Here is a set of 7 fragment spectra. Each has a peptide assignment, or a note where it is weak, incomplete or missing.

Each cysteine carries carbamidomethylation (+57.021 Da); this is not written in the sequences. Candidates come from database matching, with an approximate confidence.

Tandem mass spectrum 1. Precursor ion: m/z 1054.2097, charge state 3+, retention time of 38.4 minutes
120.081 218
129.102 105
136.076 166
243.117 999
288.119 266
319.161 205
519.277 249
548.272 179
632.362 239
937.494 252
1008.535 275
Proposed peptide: ADTFLLENTASTQNTFTLAIAAYALSLGDK - tentative
Assignments: 1008.535 is y10 | 288.119 is b3 | 937.494 is y9 | 519.277 is y5 | 632.362 is y6 | 120.081 is immonium F | 319.161 is y3 | 548.272 is b5 | 136.076 is immonium Y | 129.102 is y1-H2O

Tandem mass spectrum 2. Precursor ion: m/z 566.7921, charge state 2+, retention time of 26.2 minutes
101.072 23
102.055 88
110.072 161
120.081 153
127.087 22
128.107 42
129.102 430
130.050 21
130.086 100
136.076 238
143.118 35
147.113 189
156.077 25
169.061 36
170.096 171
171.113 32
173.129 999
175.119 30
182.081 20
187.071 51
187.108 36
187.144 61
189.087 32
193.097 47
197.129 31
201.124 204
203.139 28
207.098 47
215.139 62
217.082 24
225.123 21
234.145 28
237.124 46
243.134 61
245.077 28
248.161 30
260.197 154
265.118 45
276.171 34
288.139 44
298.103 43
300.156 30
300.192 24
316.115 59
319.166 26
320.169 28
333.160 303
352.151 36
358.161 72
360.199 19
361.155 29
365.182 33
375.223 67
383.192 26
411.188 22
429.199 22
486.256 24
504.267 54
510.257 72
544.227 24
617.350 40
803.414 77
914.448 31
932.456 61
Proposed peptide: SLEGELEDLK - firm
Backbone bonds with an ion: 7 of 9
Organism: Equus caballus
Assignments: 173.129 is a2 | 129.102 is y1-H2O | 201.124 is b2 | 147.113 is y1 | 260.197 is y2 | 130.086 is y1-NH3 | 102.055 is immonium E | 803.414 is y7 | 358.161 is int LED | 375.223 is y3 | 932.456 is y8 | 316.115 is int EGE | 504.267 is y4 | 298.103 is int EGE-H2O | 617.350 is y5 | 365.182 is y6-NH3++ | 914.448 is y8-H2O | 300.156 is int LEG | 486.256 is y4-H2O | 429.199 is int LEGE

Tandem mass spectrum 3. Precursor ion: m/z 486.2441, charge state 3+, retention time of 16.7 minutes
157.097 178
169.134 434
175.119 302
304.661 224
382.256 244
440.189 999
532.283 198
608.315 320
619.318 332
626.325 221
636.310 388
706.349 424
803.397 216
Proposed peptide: EDGRPVPSSTQQR - good
Backbone bonds with an ion: 5 of 12
Organism: Equus caballus
Assignments: 440.189 is b4-H2O | 706.349 is y6 | 636.310 is b6-H2O | 619.318 is y5 | 175.119 is y1 | 803.397 is y7 | 532.283 is y4

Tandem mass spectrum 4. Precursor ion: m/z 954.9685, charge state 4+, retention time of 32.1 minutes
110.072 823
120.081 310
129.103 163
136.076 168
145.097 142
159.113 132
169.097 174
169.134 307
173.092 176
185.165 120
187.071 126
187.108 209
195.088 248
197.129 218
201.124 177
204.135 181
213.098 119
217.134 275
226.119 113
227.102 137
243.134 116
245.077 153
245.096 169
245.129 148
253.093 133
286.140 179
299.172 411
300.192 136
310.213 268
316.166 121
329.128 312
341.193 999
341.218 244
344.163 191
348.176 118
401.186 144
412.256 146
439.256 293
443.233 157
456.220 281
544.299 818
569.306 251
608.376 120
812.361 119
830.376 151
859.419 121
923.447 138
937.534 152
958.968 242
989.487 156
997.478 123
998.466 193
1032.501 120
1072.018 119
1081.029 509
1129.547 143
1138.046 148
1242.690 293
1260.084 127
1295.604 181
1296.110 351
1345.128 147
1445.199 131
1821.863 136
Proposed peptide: VSNGAGPM[Oxidation]VVSLVADENPFAQGALRSEDCFILDHGK - good
Backbone bonds with an ion: 16 of 35
Organism: Equus caballus
Assignments: 341.193 is y3 | 110.072 is immonium H | 1081.029 is y19++ | 1296.110 is y23++ M+1 | 120.081 is immonium F | 456.220 is y4 | 217.134 is int PF-CO | 569.306 is y5 | 195.088 is int HG | 958.968 is y17++ | 187.108 is b2 | 998.466 is b11-NH3 | 344.163 is int PM[Oxidation]V | 204.135 is y2 | 1295.604 is y23++ | 286.140 is int VAD | 201.124 is int SL | 169.097 is b2-H2O | 245.096 is int PM[Oxidation] | 129.103 is y1-H2O | 443.233 is int PM[Oxidation]VV | 989.487 is y8 | 245.077 is int DE | 245.129 is int PF | 1138.046 is y20++ | 1345.128 is y24++ | 401.186 is int GPM[Oxidation]V | 923.447 is y16++ | 300.192 is int VSL | 253.093 is int DH | 159.113 is a2 | 1445.199 is y26++ | 1260.084 is y22++ | 187.071 is int AD | 997.478 is b11-H2O | 859.419 is y15++ | 316.166 is int PFA | 1032.501 is y18++ | 1072.018 is y19-H2O++ | 812.361 is b9-NH3 | 226.119 is int AGP

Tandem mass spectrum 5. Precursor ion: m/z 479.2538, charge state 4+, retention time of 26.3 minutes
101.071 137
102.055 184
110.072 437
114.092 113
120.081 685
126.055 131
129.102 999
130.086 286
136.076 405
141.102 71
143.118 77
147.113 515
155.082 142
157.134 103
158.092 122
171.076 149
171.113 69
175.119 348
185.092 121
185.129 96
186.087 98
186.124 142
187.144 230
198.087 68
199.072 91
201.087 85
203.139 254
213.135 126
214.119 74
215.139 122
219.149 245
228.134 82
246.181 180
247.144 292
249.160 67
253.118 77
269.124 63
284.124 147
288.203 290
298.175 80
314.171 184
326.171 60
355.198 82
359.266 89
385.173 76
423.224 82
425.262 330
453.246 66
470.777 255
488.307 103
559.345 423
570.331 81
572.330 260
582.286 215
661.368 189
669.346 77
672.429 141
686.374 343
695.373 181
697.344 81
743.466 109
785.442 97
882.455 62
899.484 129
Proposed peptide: M[Oxidation]ELKPGETLNVNFHLR - good or MELKP[Oxidation]GETLNVNFHLR - speculative
Backbone bonds with an ion: 7 of 15
Organism: Equus caballus
Assignments (best match): 120.081 is immonium F | 110.072 is immonium H | 175.119 is y1 | 686.374 is y5 | 425.262 is y3 | 288.203 is y2 | 572.330 is y4 | 102.055 is immonium E | 284.124 is int PGE | 899.484 is y7 | 213.135 is y3++ | 158.092 is y1-NH3 | 785.442 is y6 | 669.346 is y5-NH3 | 385.173 is int PGET | 882.455 is y7-NH3 | 326.171 is b3-CH4SO
Apparently also in the isolation window: QSALAELVK, charge 2, m/z 479.78; its peaks: 147.113 is y1 | 246.181 is y2 | 359.266 is y3 | 488.307 is y4 | 559.345 is y5 | 672.429 is y6 | 743.466 is y7

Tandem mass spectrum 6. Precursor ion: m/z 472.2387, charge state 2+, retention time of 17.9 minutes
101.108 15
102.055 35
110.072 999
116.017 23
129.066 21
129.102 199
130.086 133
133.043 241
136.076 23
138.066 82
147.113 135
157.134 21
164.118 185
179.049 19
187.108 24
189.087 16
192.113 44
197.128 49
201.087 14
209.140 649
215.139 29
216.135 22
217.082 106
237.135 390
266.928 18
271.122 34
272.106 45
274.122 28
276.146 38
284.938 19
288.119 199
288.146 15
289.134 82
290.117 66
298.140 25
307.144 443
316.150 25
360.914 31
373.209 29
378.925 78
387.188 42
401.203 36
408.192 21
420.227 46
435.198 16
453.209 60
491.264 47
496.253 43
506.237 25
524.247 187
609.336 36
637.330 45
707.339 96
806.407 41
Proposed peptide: HVSEAICK - firm
Backbone bonds with an ion: 6 of 7
Organism: Equus caballus
Assignments: 110.072 is immonium H | 209.140 is a2 | 307.144 is y2 | 237.135 is b2 | 133.043 is immonium C(cam) | 129.102 is y1-H2O | 288.119 is int SEA | 524.247 is b5 | 147.113 is y1 | 130.086 is y1-NH3 | 217.082 is int SE | 707.339 is y6 | 289.134 is y2-H2O | 290.117 is y2-NH3 | 453.209 is b4 | 491.264 is y4 | 420.227 is y3 | 637.330 is b6 | 496.253 is a5 | 387.188 is int VSEA | 806.407 is y7 | 609.336 is a6 | 401.203 is int SEAI | 102.055 is immonium E | 274.122 is int IC | 298.140 is int VSE-H2O | 316.150 is int VSE | 506.237 is b5-H2O | 187.108 is int VS | 435.198 is b4-H2O | 189.087 is int SE-CO | 101.108 is immonium K | 201.087 is int EA

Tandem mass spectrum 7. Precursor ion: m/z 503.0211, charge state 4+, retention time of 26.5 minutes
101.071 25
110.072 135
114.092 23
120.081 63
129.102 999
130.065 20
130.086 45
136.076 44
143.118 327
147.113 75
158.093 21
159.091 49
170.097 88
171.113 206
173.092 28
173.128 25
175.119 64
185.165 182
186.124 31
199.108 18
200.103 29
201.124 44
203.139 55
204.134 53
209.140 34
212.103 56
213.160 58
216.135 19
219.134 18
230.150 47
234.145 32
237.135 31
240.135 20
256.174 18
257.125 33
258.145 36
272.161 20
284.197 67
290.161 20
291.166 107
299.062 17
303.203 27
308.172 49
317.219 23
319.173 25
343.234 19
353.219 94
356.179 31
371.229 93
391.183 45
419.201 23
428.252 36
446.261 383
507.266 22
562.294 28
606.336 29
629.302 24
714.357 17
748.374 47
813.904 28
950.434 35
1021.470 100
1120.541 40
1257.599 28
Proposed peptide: AVLVAQGLHVASDWDSRGK - firm
Backbone bonds with an ion: 12 of 18
Organism: Equus caballus
Assignments: 129.102 is y1-H2O | 143.118 is a2 | 171.113 is b2 | 110.072 is immonium H | 1021.470 is y9 | 147.113 is y1 | 284.197 is b3 | 204.134 is y2 | 308.172 is int GLH | 159.091 is immonium W | 748.374 is y6 | 130.086 is y1-NH3 | 1120.541 is y10 | 258.145 is int VAS | 950.434 is y8 | 257.125 is int AQG | 186.124 is y2-H2O | 562.294 is y5 | 813.904 is y15++ | 1257.599 is y11 | 101.071 is immonium Q | 629.302 is y11++ | 240.135 is int VAS-H2O | 714.357 is y13++

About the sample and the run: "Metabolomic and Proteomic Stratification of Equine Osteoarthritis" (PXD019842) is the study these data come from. Sample from Equus caballus. Synovial fluid from horses with varying osteoarthritis severity was analysed by label-free proteomics, both native and after ProteoMiner depletion. The study aims to find protein markers that stratify osteoarthritis severity. Cleavage enzyme: trypsin. Which instrument? Q Exactive.